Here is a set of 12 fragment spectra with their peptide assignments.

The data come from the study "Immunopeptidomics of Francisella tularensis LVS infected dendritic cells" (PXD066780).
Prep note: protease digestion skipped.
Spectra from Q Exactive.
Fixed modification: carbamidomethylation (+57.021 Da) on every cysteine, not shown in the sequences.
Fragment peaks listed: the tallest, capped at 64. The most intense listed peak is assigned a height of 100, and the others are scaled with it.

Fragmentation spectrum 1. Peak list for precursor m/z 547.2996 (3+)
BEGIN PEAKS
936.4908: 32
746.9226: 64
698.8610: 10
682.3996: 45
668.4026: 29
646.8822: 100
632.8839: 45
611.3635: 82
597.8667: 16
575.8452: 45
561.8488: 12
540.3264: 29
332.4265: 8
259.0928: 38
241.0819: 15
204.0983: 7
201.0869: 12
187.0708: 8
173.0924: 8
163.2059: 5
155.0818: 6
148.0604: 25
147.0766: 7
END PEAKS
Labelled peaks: 148.0604 -> y1+; 540.3264 -> b11++; 575.8452 -> b12++; 611.3635 -> b13++; 646.8822 -> b14++; 682.3996 -> b15++; 746.9226 -> b16++; 259.0928 -> y2-H2O+; 155.0818 -> internal AT-H2O; 173.0924 -> internal AT; 201.0869 -> internal AE
Potential peptides:
1. GAKRRAVATPAAAAAEE (fairly confident)
Backbone bonds with an ion: 6 of 16; Species: Mus musculus; Residues the ladder does not order: G1-A11

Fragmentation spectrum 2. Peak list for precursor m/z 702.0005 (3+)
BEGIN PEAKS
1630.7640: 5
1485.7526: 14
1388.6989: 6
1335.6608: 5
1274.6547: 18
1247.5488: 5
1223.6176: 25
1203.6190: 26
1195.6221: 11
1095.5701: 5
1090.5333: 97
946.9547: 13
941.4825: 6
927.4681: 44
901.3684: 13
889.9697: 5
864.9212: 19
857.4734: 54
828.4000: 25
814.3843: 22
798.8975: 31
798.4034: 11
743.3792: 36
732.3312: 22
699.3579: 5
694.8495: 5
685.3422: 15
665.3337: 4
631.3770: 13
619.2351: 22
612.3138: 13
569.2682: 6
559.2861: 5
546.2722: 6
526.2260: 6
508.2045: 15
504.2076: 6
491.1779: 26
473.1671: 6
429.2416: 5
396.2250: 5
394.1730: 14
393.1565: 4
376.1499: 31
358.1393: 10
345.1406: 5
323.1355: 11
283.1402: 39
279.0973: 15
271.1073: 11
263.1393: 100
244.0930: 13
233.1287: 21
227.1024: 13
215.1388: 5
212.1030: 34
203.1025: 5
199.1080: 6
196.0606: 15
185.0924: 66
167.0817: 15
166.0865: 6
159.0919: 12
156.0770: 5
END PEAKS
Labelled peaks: 166.0865 -> y1+; 263.1393 -> y2+; 685.3422 -> y5+; 814.3843 -> y6+; 927.4681 -> y7+; 1090.5333 -> y8+; 1203.6190 -> y9+; 1274.6547 -> y10+; 1388.6989 -> y11+; 694.8495 -> y11++; 1485.7526 -> y12+; 743.3792 -> y12++; 864.9212 -> y14++; 376.1499 -> b3+; 491.1779 -> b4+; 619.2351 -> b5+; 901.3684 -> b8+; 798.4034 -> y13-H2O++; 798.8975 -> y13-NH3++; 358.1393 -> b3-H2O+; 473.1671 -> b4-H2O+; 185.0924 -> a2+; 199.1080 -> internal EP-CO; 212.1030 -> internal PN; 227.1024 -> internal EP; 244.0930 -> internal DQ; 279.0973 -> internal YD; 283.1402 -> internal PNA; 396.2250 -> internal PNAI; 504.2076 -> internal PYDQ; 559.2861 -> internal PNAIY
Potential peptides:
1. DPYDQPNAIYIERHEPF (confident)
Backbone bonds with an ion: 12 of 16; Species: Mus musculus; Residues the ladder does not order: D1-Y3, R13-E15

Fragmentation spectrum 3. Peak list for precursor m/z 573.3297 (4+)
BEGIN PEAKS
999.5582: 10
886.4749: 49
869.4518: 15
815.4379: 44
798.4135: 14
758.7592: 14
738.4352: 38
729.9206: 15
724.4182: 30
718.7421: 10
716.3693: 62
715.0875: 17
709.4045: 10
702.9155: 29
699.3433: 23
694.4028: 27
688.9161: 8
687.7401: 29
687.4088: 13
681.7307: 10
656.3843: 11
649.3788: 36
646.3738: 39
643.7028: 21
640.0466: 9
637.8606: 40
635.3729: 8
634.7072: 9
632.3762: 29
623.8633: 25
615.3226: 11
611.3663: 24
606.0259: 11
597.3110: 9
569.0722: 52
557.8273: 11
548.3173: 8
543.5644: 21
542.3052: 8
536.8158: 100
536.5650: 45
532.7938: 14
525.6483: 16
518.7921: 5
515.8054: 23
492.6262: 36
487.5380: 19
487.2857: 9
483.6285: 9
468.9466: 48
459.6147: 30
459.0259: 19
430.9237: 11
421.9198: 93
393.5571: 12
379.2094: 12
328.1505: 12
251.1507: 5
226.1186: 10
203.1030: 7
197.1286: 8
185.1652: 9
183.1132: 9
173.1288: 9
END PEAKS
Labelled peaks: 615.3226 -> y5+; 716.3693 -> y6+; 815.4379 -> y7+; 886.4749 -> y8+; 999.5582 -> y9+; 379.2094 -> b6++; 393.5571 -> b10+++; 646.3738 -> b11++; 702.9155 -> b12++; 468.9466 -> b12+++; 738.4352 -> b13++; 492.6262 -> b13+++; 525.6483 -> b14+++; 611.3663 -> b16+++; 649.3788 -> b17+++; 681.7307 -> b18+++; 724.4182 -> b19+++; 328.1505 -> y3-NH3+; 597.3110 -> y5-H2O+; 699.3433 -> y6-NH3+; 798.4135 -> y7-NH3+; 869.4518 -> y8-NH3+; 548.3173 -> y10-NH3++; 532.7938 -> b9-NH3++; 637.8606 -> b11-NH3++; 694.4028 -> b12-NH3++; 729.9206 -> b13-NH3++; 183.1132 -> a2+; 569.0722 -> p-NH3++++; 226.1186 -> internal PQ
Potential peptides:
1. [Gln->pyro-Glu]-QVARYRPRAPIIAVTRNPQT (confident)
Backbone bonds with an ion: 11 of 19; Species: Mus musculus; Residues the ladder does not order: Q1-R6, P7-P10

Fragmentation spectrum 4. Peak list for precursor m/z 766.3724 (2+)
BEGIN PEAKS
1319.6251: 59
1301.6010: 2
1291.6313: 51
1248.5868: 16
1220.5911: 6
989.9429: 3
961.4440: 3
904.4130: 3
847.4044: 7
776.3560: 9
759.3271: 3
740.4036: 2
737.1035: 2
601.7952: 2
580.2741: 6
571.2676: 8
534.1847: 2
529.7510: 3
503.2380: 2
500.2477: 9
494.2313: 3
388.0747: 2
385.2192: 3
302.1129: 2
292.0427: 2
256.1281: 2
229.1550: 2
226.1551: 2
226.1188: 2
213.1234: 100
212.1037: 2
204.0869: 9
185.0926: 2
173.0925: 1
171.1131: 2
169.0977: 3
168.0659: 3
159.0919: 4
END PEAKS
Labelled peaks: 213.1234 -> y2+; 385.2192 -> b3+; 500.2477 -> b4+; 776.3560 -> b6+; 847.4044 -> b7+; 904.4130 -> b8+; 503.2380 -> b9++; 1248.5868 -> b12+; 1319.6251 -> b13+; 759.3271 -> b6-NH3+; 494.2313 -> b9-H2O++; 529.7510 -> b10-H2O++; 580.2741 -> b11-H2O++; 1301.6010 -> b13-H2O+; 1220.5911 -> a12+; 1291.6313 -> a13+; 169.0977 -> internal AP; 173.0925 -> internal TA
Potential peptides:
1. RLDDFEAGTATAAPP (confident)
Backbone bonds with an ion: 8 of 14; Species: Mus musculus; Residues the ladder does not order: R1-D3, F5-E6, A10-A12

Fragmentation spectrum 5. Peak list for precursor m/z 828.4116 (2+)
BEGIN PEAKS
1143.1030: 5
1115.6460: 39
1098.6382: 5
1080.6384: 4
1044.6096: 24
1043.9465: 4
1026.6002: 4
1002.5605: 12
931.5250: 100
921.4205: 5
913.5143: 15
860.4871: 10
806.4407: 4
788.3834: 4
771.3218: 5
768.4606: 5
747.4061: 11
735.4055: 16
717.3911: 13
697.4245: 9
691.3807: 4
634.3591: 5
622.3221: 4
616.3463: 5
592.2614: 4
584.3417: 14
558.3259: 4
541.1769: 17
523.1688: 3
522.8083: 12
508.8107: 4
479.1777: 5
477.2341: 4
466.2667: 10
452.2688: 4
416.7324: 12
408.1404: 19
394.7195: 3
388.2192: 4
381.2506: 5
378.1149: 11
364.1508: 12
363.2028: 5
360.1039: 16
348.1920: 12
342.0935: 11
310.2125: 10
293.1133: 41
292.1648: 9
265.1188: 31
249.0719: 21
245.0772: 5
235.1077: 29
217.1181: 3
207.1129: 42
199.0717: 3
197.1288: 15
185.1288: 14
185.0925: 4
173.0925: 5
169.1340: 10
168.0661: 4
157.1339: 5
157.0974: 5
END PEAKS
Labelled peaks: 249.0719 -> y2+; 378.1149 -> y3+; 541.1769 -> y4+; 921.4205 -> y8+; 185.1288 -> b2+; 348.1920 -> b3+; 634.3591 -> b6+; 735.4055 -> b7+; 416.7324 -> b8++; 931.5250 -> b9+; 466.2667 -> b9++; 1044.6096 -> b10+; 522.8083 -> b10++; 1115.6460 -> b11+; 558.3259 -> b11++; 360.1039 -> y3-H2O+; 523.1688 -> y4-H2O+; 616.3463 -> b6-H2O+; 717.3911 -> b7-H2O+; 913.5143 -> b9-H2O+; 1026.6002 -> b10-H2O+; 157.1339 -> a2+; 169.1340 -> internal PV-CO; 197.1288 -> internal PV; 207.1129 -> internal AY-CO; 235.1077 -> internal AY; 245.0772 -> internal ED; 265.1188 -> internal YE-CO; 292.1648 -> internal YK; 293.1133 -> internal YE; 310.2125 -> internal PVI; 363.2028 -> internal AYK; 364.1508 -> internal AYE; 381.2506 -> internal PVIA; 388.2192 -> internal KGTT; 408.1404 -> internal YED; 477.2341 -> internal IAYE; 479.1777 -> internal AYED
Potential peptides:
1. IAYKGTTPVIAYEDD (confident)
Backbone bonds with an ion: 10 of 14; Species: Francisella tularensis; Residues the ladder does not order: I1-A2, K4-T6

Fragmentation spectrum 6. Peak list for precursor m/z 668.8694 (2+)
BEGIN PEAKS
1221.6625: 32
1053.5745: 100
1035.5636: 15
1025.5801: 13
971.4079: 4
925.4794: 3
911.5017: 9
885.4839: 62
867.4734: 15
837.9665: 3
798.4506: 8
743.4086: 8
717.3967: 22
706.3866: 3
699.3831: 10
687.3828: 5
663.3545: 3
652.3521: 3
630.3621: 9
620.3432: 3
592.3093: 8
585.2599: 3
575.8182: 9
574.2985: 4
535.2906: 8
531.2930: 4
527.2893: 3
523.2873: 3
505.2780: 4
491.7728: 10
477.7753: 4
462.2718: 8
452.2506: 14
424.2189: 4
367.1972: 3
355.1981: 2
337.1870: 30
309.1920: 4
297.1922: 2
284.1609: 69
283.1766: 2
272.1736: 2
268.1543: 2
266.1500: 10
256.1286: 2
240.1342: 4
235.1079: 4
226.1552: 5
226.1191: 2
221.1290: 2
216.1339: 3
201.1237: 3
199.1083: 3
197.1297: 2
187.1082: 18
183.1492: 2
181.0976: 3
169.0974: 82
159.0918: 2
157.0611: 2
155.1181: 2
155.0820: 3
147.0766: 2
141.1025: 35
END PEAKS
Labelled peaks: 187.1082 -> y2+; 284.1609 -> y3+; 355.1981 -> y4+; 452.2506 -> y5+; 523.2873 -> y6+; 620.3432 -> y7+; 216.1339 -> b2+; 462.2718 -> b4+; 717.3967 -> b7+; 885.4839 -> b9+; 491.7728 -> b10++; 1053.5745 -> b11+; 527.2893 -> b11++; 575.8182 -> b12++; 1221.6625 -> b13+; 169.0974 -> y2-H2O+; 266.1500 -> y3-H2O+; 337.1870 -> y4-H2O+; 199.1083 -> b2-NH3+; 699.3831 -> b7-H2O+; 867.4734 -> b9-H2O+; 1035.5636 -> b11-H2O+; 1025.5801 -> a11+; 155.0820 -> internal GP; 235.1079 -> internal SF; 240.1342 -> internal APA; 256.1286 -> internal GPT; 367.1972 -> internal PTPA; 505.2780 -> internal PAPAPA; 535.2906 -> internal PTPAPA
Potential peptides:
1. KSFVGPTPAPAPAP (confident)
Backbone bonds with an ion: 9 of 13; Species: Mus musculus; Residues the ladder does not order: K1-S2, F3-V4, G5-T7

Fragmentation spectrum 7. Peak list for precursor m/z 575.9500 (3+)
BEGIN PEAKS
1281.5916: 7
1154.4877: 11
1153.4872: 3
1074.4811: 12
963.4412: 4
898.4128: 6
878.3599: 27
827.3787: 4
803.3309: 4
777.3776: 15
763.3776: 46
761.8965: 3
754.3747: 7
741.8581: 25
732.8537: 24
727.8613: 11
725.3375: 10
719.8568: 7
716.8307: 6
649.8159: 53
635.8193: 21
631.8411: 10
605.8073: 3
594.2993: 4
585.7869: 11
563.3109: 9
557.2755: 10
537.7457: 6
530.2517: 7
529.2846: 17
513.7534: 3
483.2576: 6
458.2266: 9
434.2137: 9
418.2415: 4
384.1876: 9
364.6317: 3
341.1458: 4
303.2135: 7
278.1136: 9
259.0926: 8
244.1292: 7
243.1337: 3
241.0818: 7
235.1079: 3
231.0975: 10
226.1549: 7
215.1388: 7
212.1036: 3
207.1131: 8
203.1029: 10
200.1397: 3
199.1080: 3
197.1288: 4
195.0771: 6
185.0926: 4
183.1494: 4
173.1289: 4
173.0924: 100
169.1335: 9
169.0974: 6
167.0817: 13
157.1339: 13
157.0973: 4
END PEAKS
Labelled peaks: 173.0924 -> y2+; 244.1292 -> y3+; 529.2846 -> b4+; 458.2266 -> b7++; 557.2755 -> b9++; 585.7869 -> b10++; 649.8159 -> b11++; 741.8581 -> b13++; 777.3776 -> b14++; 827.3787 -> b6-NH3+; 898.4128 -> b7-NH3+; 1281.5916 -> b11-NH3+; 732.8537 -> b13-H2O++; 157.0973 -> internal PS-CO; 167.0817 -> internal PS-H2O; 169.0974 -> internal AP; 185.0926 -> internal PS; 199.1080 -> internal PT; 384.1876 -> internal PTGQ
Potential peptides:
1. RRTDWEAPTGQPSAPG (fairly confident)
Backbone bonds with an ion: 7 of 15; Species: Mus musculus; Residues the ladder does not order: R1-D4, W5-A7, P8-T9, P12-S13, P15-G16

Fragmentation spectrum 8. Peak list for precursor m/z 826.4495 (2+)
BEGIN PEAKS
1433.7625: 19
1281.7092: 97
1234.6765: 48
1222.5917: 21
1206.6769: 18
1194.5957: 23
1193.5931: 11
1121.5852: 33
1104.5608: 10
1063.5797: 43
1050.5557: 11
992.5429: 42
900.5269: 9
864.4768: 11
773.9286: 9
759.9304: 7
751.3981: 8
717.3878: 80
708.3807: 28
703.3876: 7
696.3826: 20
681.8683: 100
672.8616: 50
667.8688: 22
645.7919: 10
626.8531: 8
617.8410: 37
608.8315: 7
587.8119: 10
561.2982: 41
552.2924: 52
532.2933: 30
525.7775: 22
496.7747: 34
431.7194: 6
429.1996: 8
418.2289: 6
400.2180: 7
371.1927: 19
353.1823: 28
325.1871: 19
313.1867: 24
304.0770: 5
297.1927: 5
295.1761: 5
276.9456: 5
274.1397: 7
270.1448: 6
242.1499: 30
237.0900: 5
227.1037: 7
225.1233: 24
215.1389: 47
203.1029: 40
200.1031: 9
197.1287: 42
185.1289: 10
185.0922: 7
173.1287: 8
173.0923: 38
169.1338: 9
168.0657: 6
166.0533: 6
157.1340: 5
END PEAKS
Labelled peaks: 418.2289 -> y4+; 900.5269 -> y9+; 1281.7092 -> y12+; 371.1927 -> b3+; 1050.5557 -> b9+; 525.7775 -> b9++; 1121.5852 -> b10+; 561.2982 -> b10++; 1234.6765 -> b11+; 617.8410 -> b11++; 681.8683 -> b12++; 1433.7625 -> b13+; 717.3878 -> b13++; 773.9286 -> b14++; 400.2180 -> y4-H2O+; 696.3826 -> y13-H2O++; 225.1233 -> b2-H2O+; 353.1823 -> b3-H2O+; 1104.5608 -> b10-NH3+; 552.2924 -> b10-H2O++; 608.8315 -> b11-H2O++; 672.8616 -> b12-H2O++; 708.3807 -> b13-H2O++; 215.1389 -> a2+; 1206.6769 -> a11+; 157.1340 -> internal AI-CO; 185.1289 -> internal AI; 200.1031 -> internal QA; 242.1499 -> internal IQ; 313.1867 -> internal AIQ
Potential peptides:
1. EIQPFHRAAAIQAIS (confident)
Backbone bonds with an ion: 8 of 14; Species: Mus musculus; Residues the ladder does not order: E1-Q3, P4-H6, R7-A9

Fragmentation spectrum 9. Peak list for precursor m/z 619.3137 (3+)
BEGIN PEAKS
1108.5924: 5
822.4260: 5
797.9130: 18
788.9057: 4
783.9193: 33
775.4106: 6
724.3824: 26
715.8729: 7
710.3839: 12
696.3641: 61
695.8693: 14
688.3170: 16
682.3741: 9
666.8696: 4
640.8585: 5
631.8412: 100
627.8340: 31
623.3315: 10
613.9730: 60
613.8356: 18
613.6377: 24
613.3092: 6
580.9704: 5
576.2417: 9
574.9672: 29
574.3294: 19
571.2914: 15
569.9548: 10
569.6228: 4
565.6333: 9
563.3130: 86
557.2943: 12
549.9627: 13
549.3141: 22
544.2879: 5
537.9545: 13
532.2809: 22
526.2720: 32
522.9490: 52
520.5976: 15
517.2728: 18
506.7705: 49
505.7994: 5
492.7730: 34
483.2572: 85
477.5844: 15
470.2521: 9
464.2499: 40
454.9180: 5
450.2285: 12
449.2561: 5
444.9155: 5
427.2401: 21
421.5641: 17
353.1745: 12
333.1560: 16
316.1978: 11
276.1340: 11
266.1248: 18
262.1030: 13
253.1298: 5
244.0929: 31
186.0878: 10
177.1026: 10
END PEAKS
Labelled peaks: 262.1030 -> y2+; 580.9704 -> y14+++; 353.1745 -> b5++; 450.2285 -> b7++; 506.7705 -> b8++; 563.3130 -> b9++; 631.8412 -> b10++; 695.8693 -> b11++; 724.3824 -> b12++; 797.9130 -> b13++; 244.0929 -> y2-H2O+; 576.2417 -> y5-H2O+; 688.3170 -> b5-NH3+; 1108.5924 -> b9-NH3+; 623.3315 -> b10-NH3++; 715.8729 -> b12-NH3++; 788.9057 -> b13-H2O++; 613.3092 -> p-H2O+++; 613.6377 -> p-NH3+++; 333.1560 -> internal QGF
Potential peptides:
1. DRRYNPPIIHQGFQD (confident)
Backbone bonds with an ion: 9 of 14; Species: Mus musculus; Residues the ladder does not order: R2-N5, Q14-D15

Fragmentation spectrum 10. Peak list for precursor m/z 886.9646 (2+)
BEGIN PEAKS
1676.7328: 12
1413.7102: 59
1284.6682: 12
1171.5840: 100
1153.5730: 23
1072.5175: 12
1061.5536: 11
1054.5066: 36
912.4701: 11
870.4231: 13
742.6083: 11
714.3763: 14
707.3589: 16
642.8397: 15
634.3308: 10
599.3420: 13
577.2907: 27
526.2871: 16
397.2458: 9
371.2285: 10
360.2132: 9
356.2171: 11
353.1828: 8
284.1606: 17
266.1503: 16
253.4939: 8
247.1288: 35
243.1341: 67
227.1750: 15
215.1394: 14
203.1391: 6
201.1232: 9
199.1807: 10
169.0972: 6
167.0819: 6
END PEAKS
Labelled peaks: 247.1288 -> y2+; 360.2132 -> y3+; 371.2285 -> b3+; 599.3420 -> b5+; 1072.5175 -> b10+; 1171.5840 -> b11+; 1284.6682 -> b12+; 642.8397 -> b12++; 1413.7102 -> b13+; 707.3589 -> b13++; 870.4231 -> b8-H2O+; 1054.5066 -> b10-H2O+; 1153.5730 -> b11-H2O+; 577.2907 -> b11-H2O++; 634.3308 -> b12-NH3++; 199.1807 -> internal IL-CO; 215.1394 -> internal EI-CO; 227.1750 -> internal IL; 243.1341 -> internal EI; 266.1503 -> internal PSV-H2O; 284.1606 -> internal PSV; 356.2171 -> internal LEI; 397.2458 -> internal PSVL; 526.2871 -> internal PSVLE
Potential peptides:
1. KEIEVDSSPSVLEILD (confident)
Backbone bonds with an ion: 7 of 15; Residues the ladder does not order: K1-I3, E4-V5, D6-S10, L15-D16

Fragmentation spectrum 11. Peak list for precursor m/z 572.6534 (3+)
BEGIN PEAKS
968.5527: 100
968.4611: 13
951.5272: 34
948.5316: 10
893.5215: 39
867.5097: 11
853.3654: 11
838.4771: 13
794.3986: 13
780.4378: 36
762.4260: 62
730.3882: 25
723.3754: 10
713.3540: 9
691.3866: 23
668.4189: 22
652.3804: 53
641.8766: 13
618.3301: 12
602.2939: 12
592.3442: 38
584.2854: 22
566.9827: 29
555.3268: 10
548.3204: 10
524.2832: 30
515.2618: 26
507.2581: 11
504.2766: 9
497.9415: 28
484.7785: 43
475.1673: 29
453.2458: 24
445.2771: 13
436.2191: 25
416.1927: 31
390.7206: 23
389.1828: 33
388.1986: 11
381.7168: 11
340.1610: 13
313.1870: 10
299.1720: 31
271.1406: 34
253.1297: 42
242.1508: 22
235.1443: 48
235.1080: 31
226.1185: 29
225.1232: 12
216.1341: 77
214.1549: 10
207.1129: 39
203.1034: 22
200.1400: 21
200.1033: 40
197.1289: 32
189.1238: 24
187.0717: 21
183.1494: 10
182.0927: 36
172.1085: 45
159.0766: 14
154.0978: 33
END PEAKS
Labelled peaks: 189.1238 -> y2+; 445.2771 -> y4+; 968.5527 -> y10+; 484.7785 -> y10++; 592.3442 -> y12++; 641.8766 -> y13++; 200.1033 -> b2+; 271.1406 -> b3+; 299.1720 -> y3-H2O+; 951.5272 -> y10-NH3+; 182.0927 -> b2-H2O+; 253.1297 -> b3-H2O+; 416.1927 -> b4-H2O+; 515.2618 -> b5-H2O+; 602.2939 -> b6-H2O+; 730.3882 -> b7-H2O+; 691.3866 -> b14-H2O++; 172.1085 -> a2+; 566.9827 -> p-NH3+++; 226.1185 -> internal PGA; 313.1870 -> internal SKP; 340.1610 -> internal PGAN; 453.2458 -> internal PGANL; 524.2832 -> internal PGANLA
Potential peptides:
1. QAAYVSKPGANLAKQIG (fairly confident)
Backbone bonds with an ion: 7 of 16; Species: Mus musculus; Residues the ladder does not order: Q1-A2, S6-K7, P8-A13, K14-Q15, I16-G17

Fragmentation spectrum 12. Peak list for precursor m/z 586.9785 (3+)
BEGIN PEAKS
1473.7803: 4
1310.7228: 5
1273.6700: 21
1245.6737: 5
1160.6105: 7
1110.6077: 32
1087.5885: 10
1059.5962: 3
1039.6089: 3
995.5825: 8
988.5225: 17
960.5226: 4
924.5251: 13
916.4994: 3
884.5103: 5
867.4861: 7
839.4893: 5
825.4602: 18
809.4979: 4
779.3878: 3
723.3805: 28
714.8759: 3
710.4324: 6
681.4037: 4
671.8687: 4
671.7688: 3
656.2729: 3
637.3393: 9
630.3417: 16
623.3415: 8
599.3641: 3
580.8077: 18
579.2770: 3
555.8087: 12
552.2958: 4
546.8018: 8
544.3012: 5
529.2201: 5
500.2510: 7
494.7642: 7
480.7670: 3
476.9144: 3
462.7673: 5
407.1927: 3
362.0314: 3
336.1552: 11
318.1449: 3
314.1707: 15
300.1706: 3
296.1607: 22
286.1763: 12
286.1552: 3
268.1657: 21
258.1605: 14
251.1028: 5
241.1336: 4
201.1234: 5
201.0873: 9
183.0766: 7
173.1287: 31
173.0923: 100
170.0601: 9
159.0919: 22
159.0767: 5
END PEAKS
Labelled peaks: 173.0923 -> y2+; 336.1552 -> y3+; 579.2770 -> y5+; 552.2958 -> y10++; 1160.6105 -> y11+; 580.8077 -> y11++; 630.3417 -> y12++; 723.3805 -> y13++; 201.0873 -> b2+; 314.1707 -> b3+; 500.2510 -> b4+; 318.1449 -> y3-H2O+; 988.5225 -> y9-H2O+; 494.7642 -> y9-H2O++; 183.0766 -> b2-H2O+; 296.1607 -> b3-H2O+; 286.1763 -> a3+; 159.0767 -> internal GT; 173.1287 -> internal SI-CO; 201.1234 -> internal SI; 258.1605 -> internal WV-CO; 286.1552 -> internal WV; 300.1706 -> internal IW; 407.1927 -> internal KDY; 159.0919 -> imm W
Potential peptides:
1. [Acetyl]-ASIWVGPRGTIKDYPG (confident)
Backbone bonds with an ion: 8 of 15; Species: Mus musculus; Residues the ladder does not order: A1-S2, P7-I11, K12-D13, P15-G16